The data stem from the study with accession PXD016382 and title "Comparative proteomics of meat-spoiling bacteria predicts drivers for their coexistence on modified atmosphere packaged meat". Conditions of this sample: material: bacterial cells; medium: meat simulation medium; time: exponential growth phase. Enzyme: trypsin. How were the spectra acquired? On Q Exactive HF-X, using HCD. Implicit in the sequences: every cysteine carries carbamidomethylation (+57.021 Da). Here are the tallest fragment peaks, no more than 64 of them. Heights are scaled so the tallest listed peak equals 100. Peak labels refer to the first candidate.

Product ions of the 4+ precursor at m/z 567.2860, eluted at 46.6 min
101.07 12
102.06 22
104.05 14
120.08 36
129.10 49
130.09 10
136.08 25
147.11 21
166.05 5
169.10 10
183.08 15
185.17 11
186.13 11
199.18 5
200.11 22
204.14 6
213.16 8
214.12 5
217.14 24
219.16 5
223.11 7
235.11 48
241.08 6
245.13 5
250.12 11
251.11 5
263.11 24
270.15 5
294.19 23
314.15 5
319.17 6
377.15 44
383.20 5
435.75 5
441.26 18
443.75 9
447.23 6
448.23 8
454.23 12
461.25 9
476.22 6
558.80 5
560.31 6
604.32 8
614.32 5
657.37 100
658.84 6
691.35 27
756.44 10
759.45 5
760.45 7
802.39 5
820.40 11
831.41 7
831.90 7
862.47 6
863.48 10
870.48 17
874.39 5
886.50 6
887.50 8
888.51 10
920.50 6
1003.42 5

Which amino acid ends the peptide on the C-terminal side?
Lysine [K].

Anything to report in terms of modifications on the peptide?
No reportable modification.

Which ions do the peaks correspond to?
129.10 -> y1-18 | 120.08 -> imm. F | 691.35 -> y5 | 136.08 -> imm. Y | 294.19 -> y2 | 200.11 -> b2 | 102.06 -> imm. E | 147.11 -> y1 | 441.26 -> y3 | 183.08 -> b2-17 | 104.05 -> imm. M | 101.07 -> imm. Q | 820.40 -> y6 | 130.09 -> y1-17 | 604.32 -> y4 | 831.90 -> b14^2 | 831.41 -> y13^2 | 476.22 -> y7^2 | 802.39 -> y6-18 | 314.15 -> b3

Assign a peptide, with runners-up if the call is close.
AQNYKPIKQEDMESYFFK (confidence 0.99)

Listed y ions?
y1, y2, y3, y4, y5, y6, y7 and y13.

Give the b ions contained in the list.
b2, b3 and b14.